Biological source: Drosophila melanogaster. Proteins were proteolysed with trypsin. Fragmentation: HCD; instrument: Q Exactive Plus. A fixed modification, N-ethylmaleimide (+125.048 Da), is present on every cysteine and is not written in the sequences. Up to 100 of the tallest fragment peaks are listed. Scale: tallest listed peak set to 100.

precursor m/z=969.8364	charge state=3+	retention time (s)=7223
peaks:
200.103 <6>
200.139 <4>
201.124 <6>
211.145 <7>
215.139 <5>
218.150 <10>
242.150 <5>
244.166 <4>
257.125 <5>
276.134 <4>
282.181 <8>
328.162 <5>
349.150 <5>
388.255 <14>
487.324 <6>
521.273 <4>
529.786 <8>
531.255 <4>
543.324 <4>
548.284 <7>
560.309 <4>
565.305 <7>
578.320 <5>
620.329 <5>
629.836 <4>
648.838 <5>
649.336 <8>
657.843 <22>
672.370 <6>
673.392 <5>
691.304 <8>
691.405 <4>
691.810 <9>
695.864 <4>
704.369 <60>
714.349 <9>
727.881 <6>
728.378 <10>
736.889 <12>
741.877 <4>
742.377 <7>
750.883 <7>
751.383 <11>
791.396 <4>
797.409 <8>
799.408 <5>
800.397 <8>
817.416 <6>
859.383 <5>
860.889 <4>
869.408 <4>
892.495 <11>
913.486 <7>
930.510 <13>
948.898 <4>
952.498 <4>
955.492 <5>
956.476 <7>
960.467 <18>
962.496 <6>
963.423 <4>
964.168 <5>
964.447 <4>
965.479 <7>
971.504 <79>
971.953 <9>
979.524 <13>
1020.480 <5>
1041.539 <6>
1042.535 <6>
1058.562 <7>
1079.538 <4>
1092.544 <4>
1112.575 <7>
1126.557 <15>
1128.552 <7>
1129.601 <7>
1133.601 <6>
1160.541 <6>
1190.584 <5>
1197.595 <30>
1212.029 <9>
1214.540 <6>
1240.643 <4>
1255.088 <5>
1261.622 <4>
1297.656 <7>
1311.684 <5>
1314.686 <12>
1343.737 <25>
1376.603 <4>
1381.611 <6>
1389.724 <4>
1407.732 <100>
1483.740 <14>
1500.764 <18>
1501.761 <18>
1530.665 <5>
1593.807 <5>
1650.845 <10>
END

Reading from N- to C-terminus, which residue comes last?
K, that is, lysine.

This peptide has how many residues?
Its length is 28 residues.

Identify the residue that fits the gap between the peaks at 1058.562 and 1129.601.
Gap 71.039: alanine (A), residue mass 71.037.

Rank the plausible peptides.
QGYKAPTAIQAQGWPIAM[+15.9949]SGSNFVGIAK
Chance of being right: 0.99

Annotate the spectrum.
- QA internal, 200.103
- y_2-H2O, 200.139
- y_2-NH3, 201.124
- PI internal, 211.145
- y_2, 218.150
- IQ internal, 242.150
- y_5(2+), 244.166
- AQG internal, 257.125
- PIA internal, 282.181
- QAQ internal, 328.162
- b_3, 349.150
- y_4, 388.255
- y_5, 487.324
- b_10-NH3(2+), 521.273
- b_10(2+), 529.786
- b_5-NH3, 531.255
- b_5, 548.284
- b_11(2+), 565.305
- b_12-H2O(2+), 620.329
- b_13-H2O(2+), 648.838
- b_13-NH3(2+), 649.336
- b_13(2+), 657.843
- y_14-CH4SO(2+), 672.370
- y_14-NH3(2+), 695.864
- y_14(2+), 704.369
- b_7-H2O, 728.378
- b_14-H2O(2+), 741.877
- b_14-NH3(2+), 742.377
- b_14(2+), 750.883
- b_14(2+) isotope, 751.383
- y_15(2+), 797.409
- b_15(2+), 799.408
- b_8-NH3, 800.397
- b_8, 817.416
- y_9, 892.495
- b_9-NH3, 913.486
- b_9, 930.510
- b_18-NH3(2+), 956.476
- y_10-NH3, 962.496
- y_10, 979.524
- b_10-NH3, 1041.539
- b_10-NH3 isotope, 1042.535
- b_10, 1058.562
- b_11-NH3, 1112.575
- y_11, 1126.557
- b_22-H2O(2+), 1128.552
- b_11, 1129.601
- y_12-CH4SO, 1133.601
- y_12, 1197.595
- b_12-NH3, 1240.643
- b_13-NH3, 1297.656
- b_13, 1314.686
- y_14-CH4SO, 1343.737
- y_14-H2O, 1389.724
- y_14, 1407.732
- b_14-NH3, 1483.740
- b_14, 1500.764
- b_14 isotope, 1501.761
- y_15, 1593.807
- y_16, 1650.845